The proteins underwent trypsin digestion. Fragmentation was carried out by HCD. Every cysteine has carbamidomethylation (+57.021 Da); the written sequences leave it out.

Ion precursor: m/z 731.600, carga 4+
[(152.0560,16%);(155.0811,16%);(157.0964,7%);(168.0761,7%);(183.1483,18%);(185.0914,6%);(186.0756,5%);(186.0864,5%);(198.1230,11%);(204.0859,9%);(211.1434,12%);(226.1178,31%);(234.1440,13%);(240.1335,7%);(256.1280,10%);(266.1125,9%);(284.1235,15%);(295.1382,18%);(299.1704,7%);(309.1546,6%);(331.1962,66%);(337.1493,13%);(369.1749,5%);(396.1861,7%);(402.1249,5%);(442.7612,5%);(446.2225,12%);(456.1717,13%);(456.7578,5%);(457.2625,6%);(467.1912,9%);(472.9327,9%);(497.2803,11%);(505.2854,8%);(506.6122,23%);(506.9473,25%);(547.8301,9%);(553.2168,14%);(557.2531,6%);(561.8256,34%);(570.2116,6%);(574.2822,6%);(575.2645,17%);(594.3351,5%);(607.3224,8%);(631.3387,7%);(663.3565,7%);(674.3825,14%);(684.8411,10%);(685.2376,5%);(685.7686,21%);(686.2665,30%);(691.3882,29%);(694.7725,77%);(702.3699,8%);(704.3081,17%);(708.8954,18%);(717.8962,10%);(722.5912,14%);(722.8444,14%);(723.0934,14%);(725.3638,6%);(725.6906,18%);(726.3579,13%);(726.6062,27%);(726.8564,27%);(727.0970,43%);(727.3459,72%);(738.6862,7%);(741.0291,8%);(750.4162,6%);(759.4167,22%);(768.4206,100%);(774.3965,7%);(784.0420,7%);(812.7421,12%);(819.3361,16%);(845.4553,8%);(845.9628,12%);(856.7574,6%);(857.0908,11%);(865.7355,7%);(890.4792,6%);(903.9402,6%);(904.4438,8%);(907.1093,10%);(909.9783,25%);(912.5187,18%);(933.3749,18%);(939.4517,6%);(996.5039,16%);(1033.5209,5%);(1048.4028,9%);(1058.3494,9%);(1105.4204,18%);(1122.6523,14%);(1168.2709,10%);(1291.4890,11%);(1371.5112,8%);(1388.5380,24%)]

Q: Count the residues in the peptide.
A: A total of 27 residues.

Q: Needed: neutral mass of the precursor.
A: From (m/z − 1.00728) × 4 we get 2922.371 Da.

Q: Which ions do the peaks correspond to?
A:
234.1440,y2 +SK
331.1962,y3 +P
446.2225,y4 +D
575.2645,y5 +E
704.3081,y6 +E
819.3361,y7 +D
933.3749,y8 +N
467.1912,y8++
1048.4028,y9 +D
1105.4204,y10 +G
553.2168,y10++
1291.4890,y12 +GE
1388.5380,y13 +P
694.7725,y13++
784.0420,y22+++
574.2822,b5
702.3699,b6 +K
912.5187,b8 +PI
456.7578,b8++
505.2854,b9++ +P
1122.6523,b10 +L
561.8256,b10++
674.3825,b12++ +PQ
717.8962,b13++ +S
768.4206,b14++ +T
845.4553,b16++ +PG
909.9783,b17++ +E
157.0964,y3-H2O++
1371.5112,y13-NH3
685.7686,y13-H2O++
686.2665,y13-NH3++
240.1335,b2-H2O
369.1749,b3-NH3
185.0914,b3-NH3++
557.2531,b5-NH3
708.8954,b13-H2O++
759.4167,b14-H2O++
727.0970,precursor-H2O++++
727.3459,precursor-NH3++++
155.0811,PG internal
183.1483,PI-CO internal
198.1230,PQ-CO internal
211.1434,PI internal
226.1178,PQ internal
256.1280,TPG internal
266.1125,PGE-H2O internal
284.1235,PGE internal
402.1249,GDND internal
456.1717,PGEGD internal
570.2116,PGEGDN internal
457.2625,b8++ isotope
845.9628,b16++ isotope

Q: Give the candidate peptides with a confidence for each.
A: KEQSTKPIPLPQSTPGEGDNDEEDPSK
Reliability: secure, 99%

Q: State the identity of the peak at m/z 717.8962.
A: The peak at m/z 717.8962 is b13++: the first 13 residues (KEQSTKPIPLPQS), charge 2+.